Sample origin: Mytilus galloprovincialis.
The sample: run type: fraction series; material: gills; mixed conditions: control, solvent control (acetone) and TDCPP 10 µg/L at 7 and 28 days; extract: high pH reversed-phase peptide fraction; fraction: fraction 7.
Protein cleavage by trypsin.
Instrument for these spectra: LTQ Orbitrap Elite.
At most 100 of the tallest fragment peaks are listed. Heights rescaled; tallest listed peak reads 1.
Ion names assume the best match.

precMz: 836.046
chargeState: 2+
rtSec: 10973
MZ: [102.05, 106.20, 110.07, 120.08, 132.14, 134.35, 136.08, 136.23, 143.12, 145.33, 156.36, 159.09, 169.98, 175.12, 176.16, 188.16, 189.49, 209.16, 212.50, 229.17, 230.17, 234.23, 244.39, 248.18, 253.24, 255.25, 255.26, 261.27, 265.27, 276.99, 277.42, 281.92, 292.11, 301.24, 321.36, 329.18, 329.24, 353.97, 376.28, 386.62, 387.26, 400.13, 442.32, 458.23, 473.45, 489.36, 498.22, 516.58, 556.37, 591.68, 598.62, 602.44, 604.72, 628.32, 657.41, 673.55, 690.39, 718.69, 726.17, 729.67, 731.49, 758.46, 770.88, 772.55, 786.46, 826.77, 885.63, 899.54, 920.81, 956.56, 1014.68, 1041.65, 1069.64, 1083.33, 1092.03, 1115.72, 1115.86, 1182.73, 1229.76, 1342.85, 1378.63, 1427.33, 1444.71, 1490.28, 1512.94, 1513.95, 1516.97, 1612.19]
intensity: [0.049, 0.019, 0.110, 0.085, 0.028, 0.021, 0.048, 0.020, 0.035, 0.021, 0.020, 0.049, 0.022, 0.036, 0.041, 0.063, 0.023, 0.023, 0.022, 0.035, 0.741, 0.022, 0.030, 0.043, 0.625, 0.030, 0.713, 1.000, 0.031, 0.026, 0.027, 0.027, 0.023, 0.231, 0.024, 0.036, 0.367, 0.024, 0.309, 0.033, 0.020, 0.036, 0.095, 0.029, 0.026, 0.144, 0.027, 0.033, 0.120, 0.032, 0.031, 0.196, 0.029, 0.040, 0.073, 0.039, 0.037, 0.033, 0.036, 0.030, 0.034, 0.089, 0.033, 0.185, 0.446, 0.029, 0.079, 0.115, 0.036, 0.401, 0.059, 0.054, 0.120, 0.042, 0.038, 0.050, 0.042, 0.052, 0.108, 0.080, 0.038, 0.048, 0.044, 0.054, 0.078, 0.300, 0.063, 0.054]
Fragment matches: {"376.28": "y1", "489.36": "y2", "602.44": "y3", "772.55": "y5", "885.63": "y6", "1014.68": "y7", "1115.72": "y8", "1229.76": "y9", "1342.85": "y10", "329.24": "b1", "442.32": "b2", "556.37": "b3", "657.41": "b4", "786.46": "b5", "899.54": "b6", "956.56": "b7", "1069.64": "b8", "1182.73": "b9", "301.24": "a1", "758.46": "a5", "1041.65": "a8", "329.18": "int. INT", "102.05": "immonium E", "230.17": "whole tag"}
Candidates:
1. [TMT6plex]-VINTEIGILLK[TMT6plex] - 0.99
Chemical formula: C72[13C]8H141N15[15N]2O20 | Matched intensity: 47% | Cleavages seen: 10 of 10 | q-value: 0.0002 | Protein match: Calcium/calmodulin-dependent protein kinase type IV (MGAL_10B034650, A0A8B6F0Y2) | Precursor neutral mass: 1670.077 Da